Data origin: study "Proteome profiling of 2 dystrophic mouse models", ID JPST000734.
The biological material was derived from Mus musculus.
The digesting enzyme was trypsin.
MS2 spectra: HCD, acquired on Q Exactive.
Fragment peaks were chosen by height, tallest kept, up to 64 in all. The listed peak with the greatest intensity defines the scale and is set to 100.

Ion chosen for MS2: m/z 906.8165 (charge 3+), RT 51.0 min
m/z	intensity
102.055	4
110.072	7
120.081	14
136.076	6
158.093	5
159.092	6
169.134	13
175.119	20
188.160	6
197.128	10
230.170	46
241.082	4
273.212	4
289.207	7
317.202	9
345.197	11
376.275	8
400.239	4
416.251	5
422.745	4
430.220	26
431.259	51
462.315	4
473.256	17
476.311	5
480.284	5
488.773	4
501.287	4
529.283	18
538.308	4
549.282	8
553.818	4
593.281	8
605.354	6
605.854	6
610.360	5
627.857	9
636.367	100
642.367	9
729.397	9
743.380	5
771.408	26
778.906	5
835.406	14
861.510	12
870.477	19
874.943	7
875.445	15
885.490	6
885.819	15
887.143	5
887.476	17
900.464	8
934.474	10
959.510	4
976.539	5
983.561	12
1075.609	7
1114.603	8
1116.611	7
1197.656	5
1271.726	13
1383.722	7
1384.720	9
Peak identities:
y1+	175.119
y5+	861.510
y5++	431.259
y6+	976.539
y6++	488.773
y7+	1075.609
y7++	538.308
y9+	1271.726
y9++	636.367
y11++	729.397
b1+	317.202
b3+	593.281
b5+	835.406
b6+	934.474
y1-NH3+	158.093
y5-NH3++	422.745
y6-NH3+	959.510
y9-NH3++	627.857
b2-CH4SO+	400.239
b3-CH4SO+	529.283
b4-CH4SO+	642.367
b5-CH4SO+	771.408
b6-CH4SO+	870.477
b7-CH4SO+	983.561
b9-CH4SO+	1197.656
b11-CH4SO+	1383.722
a1+	289.207
p-CH4SO+++	885.490
internal PV-CO	169.134
internal PV	197.128
Imm-E	102.055
cleaved tag	230.170
p-CH4SO+++ M+1	885.819
b11-CH4SO+ M+1	1384.720
Putative peptide: [+229.1629]-SM[+15.9949]EIEVLVDADPVVDNSQK[+229.1629]R (confidence 0.99)
Mass error: -1.3 ppm | Share of listed intensity explained: 68% | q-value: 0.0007 | Organism: Mus musculus | Measured neutral mass: 2717.428 Da | Stretches of unproven order: M2-E3, I4-E5, L7-D9, A10-D11, P12-V13, N16-K19